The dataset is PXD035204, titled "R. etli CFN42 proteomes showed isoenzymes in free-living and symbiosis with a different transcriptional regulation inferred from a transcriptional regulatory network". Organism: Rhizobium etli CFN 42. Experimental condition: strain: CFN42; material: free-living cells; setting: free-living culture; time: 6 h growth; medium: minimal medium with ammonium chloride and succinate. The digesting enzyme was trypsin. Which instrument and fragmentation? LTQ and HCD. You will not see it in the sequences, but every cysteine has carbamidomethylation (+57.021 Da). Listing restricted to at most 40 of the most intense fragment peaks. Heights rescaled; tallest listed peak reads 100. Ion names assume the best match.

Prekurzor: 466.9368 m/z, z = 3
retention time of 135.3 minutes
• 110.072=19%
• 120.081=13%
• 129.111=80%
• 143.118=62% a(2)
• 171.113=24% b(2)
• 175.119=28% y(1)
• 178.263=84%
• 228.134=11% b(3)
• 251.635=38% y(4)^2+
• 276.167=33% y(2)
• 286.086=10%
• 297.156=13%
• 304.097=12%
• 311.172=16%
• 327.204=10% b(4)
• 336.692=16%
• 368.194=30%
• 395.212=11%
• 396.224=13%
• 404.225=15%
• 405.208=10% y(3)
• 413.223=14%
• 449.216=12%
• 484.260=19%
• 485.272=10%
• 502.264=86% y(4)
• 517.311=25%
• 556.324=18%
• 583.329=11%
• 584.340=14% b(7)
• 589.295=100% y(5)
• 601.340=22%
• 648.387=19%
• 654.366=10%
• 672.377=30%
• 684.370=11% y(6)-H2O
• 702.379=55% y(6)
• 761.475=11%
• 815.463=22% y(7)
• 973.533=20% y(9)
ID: AVGVVSALLSPETR [firm]
Molecular formula: C61H107N17O20; Calculated mass: 1397.7878 Da; Mass error: +0.5 ppm; Matched intensity: 50%; Backbone bonds with an ion: 11 of 13; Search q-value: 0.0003; Neutral mass: 1397.789 Da; Residues the ladder does not order: A1-V2, S6-A7